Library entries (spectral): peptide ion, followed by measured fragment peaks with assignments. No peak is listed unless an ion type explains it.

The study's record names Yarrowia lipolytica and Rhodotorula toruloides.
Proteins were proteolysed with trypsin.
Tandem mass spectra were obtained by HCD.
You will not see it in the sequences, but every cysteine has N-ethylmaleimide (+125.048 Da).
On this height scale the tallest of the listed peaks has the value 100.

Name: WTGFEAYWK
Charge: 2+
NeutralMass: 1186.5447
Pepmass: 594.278
mzs: [120.080, 129.101, 130.085, 136.074, 147.111, 159.090, 260.138, 288.134, 316.165, 327.145, 333.191, 334.138, 348.155, 405.174, 496.254, 567.291, 585.764, 696.334, 843.401, 900.422, 983.462, 1001.470]
intensities: [14, 9, 10, 8, 26, 68, 15, 18, 4, 5, 29, 4, 3, 3, 19, 21, 15, 14, 12, 100, 4, 56]
assignment: ["imm. F", "y1-H2O+", "y1-NH3+", "imm. Y", "y1+", "imm. W", "a2+", "b2+", "y2-NH3+", "b3-H2O+", "y2+", "int. GFE", "int. FEA", "int. GFEA", "y3+", "y4+", "p-NH3++", "y5+", "y6+", "y7+", "y8-H2O+", "y8+"]
Estimated probability: 0.99

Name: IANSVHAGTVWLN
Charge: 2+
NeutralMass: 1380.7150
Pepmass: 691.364
mzs: [110.071, 133.059, 157.132, 159.078, 159.090, 185.128, 229.117, 246.143, 272.174, 286.152, 300.169, 415.197, 432.225, 467.259, 475.757, 559.791, 560.286, 568.795, 622.329, 625.336, 693.369, 750.383, 833.425, 851.432, 932.490, 950.503, 1108.585, 1118.568, 1136.581, 1180.569, 1197.615, 1249.667]
intensities: [3, 38, 7, 4, 53, 5, 9, 34, 16, 4, 19, 5, 11, 3, 4, 3, 5, 23, 9, 14, 11, 9, 11, 17, 43, 78, 13, 5, 100, 4, 4, 22]
assignment: ["imm. H", "y1+", "a2+", "int. GT", "imm. W", "b2+", "y2-NH3+", "y2+", "int. WL-CO", "int. VW", "int. WL", "y3-NH3+", "y3+", "b5-H2O+", "b10++", "b11-H2O++", "b11-NH3++", "b11++", "b6+", "b12++", "b7+", "b8+", "b9-H2O+", "b9+", "b10-H2O+", "b10+", "a11+", "b11-H2O+", "b11+", "y11-NH3+", "y11+", "b12+"]
Estimated probability: 0.99